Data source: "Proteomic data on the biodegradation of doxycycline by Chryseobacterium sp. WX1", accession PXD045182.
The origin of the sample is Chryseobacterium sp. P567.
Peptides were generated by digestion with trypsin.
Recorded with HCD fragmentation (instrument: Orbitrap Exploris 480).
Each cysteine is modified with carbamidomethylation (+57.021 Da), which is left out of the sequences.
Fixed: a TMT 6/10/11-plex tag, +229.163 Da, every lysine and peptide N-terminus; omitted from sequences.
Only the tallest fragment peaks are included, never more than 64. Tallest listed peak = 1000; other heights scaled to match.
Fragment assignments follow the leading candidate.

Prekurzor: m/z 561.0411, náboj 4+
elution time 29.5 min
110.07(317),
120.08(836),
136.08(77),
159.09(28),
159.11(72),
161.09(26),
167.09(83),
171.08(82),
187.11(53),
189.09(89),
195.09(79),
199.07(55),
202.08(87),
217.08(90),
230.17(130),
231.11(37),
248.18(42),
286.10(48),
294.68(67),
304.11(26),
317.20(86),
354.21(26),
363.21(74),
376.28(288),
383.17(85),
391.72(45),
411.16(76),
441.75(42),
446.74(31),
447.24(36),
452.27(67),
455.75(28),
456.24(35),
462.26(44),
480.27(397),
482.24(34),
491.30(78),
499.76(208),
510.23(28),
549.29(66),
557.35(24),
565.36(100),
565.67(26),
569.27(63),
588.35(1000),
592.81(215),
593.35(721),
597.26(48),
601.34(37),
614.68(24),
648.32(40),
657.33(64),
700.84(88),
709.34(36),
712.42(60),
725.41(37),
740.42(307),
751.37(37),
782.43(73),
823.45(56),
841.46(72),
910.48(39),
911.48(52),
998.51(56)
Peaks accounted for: 110.07 imm(H); 120.08 imm(F); 136.08 imm(Y); 159.11 internal SV-CO; 161.09 internal TS-CO; 167.09 internal GH-CO; 171.08 internal TS-H2O; 187.11 internal SV; 189.09 internal TS; 195.09 internal GH; 199.07 internal SE-H2O; 217.08 internal SE; 230.17 whole tag; 286.10 internal SES-H2O; 294.68 y3²⁺; 304.11 internal SES; 317.20 b1; 354.21 y4-H2O²⁺; 363.21 y4²⁺; 376.28 y1; 391.72 y5²⁺; 411.16 internal SEGH; 447.24 y6-H2O²⁺; 452.27 a2; 456.24 y6²⁺; 480.27 b2; 491.30 y2; 499.76 y7²⁺; 549.29 y8²⁺; 565.36 a3; 588.35 y3; 592.81 y9²⁺; 593.35 b3; 648.32 y10-H2O²⁺; 657.33 y10²⁺; 700.84 y11²⁺; 712.42 a4; 725.41 y4; 740.42 b4; 751.37 y12²⁺; 782.43 y5; 823.45 b5-H2O; 841.46 b5; 910.48 b6-H2O; 911.48 y6; 998.51 y7
Sequence: SYLFTSESVSEGHPDK (99%)
PTMs: only the fixed ones | Monoisotopic mass: 2240.1367 Da | Error: -0.6 ppm | Bond coverage: 15 of 15 | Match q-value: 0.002 | Measured neutral mass: 2240.135 Da | Stretches of unproven order: none